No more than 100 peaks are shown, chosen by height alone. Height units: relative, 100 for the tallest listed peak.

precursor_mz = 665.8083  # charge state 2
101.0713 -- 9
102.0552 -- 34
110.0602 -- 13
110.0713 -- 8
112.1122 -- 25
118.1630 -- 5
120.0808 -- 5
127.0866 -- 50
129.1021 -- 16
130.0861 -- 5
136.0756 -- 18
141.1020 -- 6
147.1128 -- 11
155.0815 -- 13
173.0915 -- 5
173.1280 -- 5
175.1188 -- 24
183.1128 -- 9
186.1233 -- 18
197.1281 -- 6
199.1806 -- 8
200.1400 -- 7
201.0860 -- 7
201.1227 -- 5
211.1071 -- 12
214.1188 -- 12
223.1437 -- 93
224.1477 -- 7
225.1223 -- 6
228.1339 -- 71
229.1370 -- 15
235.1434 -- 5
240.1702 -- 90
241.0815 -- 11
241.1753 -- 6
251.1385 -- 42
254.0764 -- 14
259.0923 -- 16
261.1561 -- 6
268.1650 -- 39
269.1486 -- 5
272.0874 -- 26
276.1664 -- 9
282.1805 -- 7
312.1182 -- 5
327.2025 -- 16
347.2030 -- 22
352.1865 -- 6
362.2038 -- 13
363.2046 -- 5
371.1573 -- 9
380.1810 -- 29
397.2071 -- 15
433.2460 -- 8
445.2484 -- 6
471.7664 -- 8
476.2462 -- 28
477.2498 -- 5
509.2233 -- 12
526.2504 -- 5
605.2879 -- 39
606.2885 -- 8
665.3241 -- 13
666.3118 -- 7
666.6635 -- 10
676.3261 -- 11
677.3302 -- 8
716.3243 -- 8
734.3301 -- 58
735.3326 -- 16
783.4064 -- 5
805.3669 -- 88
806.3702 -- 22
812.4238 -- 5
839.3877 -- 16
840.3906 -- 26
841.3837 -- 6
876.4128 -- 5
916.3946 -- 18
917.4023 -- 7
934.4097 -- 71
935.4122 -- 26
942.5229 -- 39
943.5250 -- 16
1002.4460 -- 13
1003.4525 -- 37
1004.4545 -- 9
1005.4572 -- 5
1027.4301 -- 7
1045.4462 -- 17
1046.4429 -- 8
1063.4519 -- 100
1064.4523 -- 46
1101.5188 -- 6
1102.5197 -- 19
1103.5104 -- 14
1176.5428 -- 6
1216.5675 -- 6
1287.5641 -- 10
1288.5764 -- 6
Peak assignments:
175.1188	y1+
276.1664	y2+
347.2030	y3+
476.2462	y4+
605.2879	y5+
734.3301	y6+
805.3669	y7+
934.4097	y8+
1063.4519	y9+
1176.5428	y10+
155.0815	b1+
268.1650	b2+
397.2071	b3+
526.2504	b4+
716.3243	y6-H2O+
916.3946	y8-H2O+
1045.4462	y9-H2O+
251.1385	b2-NH3+
380.1810	b3-NH3+
509.2233	b4-NH3+
127.0866	a1+
240.1702	a2+
173.0915	int AT
201.0860	int EA
241.0815	int EE-H2O
259.0923	int EE
101.0713	imm. Q
102.0552	imm. E
241.1753	a2+ iso1
477.2498	y4+ iso1
606.2885	y5+ iso1
735.3326	y6+ iso1
806.3702	y7+ iso1
917.4023	y8-H2O+ iso1
935.4122	y8+ iso1
1046.4429	y9-H2O+ iso1
1064.4523	y9+ iso1
Rank 1: [Delta:H(2)C(2)]-QLEEAEEEATR
Confidence: 85%
Other candidates: nothing close
PTMs: an acetaldehyde adduct on the N-terminus | Theoretical neutral mass: 1329.6048 Da | Precursor error: -2.1 ppm | Matched intensity: 55% | Backbone bonds with an ion: 10 of 10 | Protein: Myosin-10 (Myh10, Q61879) | Location: 1885-1895 | Measured neutral mass: 1329.602 Da | Order taken from the database: none

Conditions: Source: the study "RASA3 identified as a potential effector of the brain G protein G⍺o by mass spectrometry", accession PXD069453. Organism: Mus musculus. The sample: material: whole brain lysate immunoprecipitate; treatment: anti-Gαo IP, GDP; dose: 100 µM nucleotide; extract: gel plug in-gel tryptic digest. The peptides come from proteins digested with trypsin. The instrument in this experiment was Q Exactive Plus; ions were fragmented by HCD.